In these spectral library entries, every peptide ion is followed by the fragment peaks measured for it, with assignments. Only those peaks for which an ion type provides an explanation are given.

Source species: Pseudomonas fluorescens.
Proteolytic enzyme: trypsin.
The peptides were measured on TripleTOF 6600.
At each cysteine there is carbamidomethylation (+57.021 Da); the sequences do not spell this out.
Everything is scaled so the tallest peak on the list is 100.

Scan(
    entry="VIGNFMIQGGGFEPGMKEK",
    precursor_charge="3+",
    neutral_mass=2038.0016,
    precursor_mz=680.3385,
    m_z=[86.097, 185.167, 213.160, 450.181, 531.289, 662.330, 689.362, 818.405, 1022.501, 1079.512, 1136.545, 1247.574, 1264.602, 1377.674, 1508.723, 1655.787, 1769.843, 1808.850, 1826.855, 1939.930],
    intensity=[7.2, 13.1, 5.4, 1.3, 1.2, 1.3, 23.0, 1.1, 1.2, 1.8, 9.5, 4.7, 6.6, 2.9, 3.1, 5.0, 2.3, 17.2, 100.0, 4.5],
    annotation=["imm. L/I", "a2", "b2", "int GNFM", "b5", "b6", "y6", "y7", "y9", "y10", "y11", "y12-NH3", "y12", "y13", "y14", "y15", "y16", "y17-H2O", "y17", "y18"]
)
Confidence: 99%

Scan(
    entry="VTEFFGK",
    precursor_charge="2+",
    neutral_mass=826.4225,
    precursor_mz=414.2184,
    m_z=[173.130, 201.124, 351.202, 498.269, 627.316, 728.362, 827.435],
    intensity=[1.9, 3.7, 1.0, 3.2, 29.2, 24.6, 100.0],
    annotation=["a2", "b2", "y3", "y4", "y5", "y6", "precursor"]
)
Confidence: 99%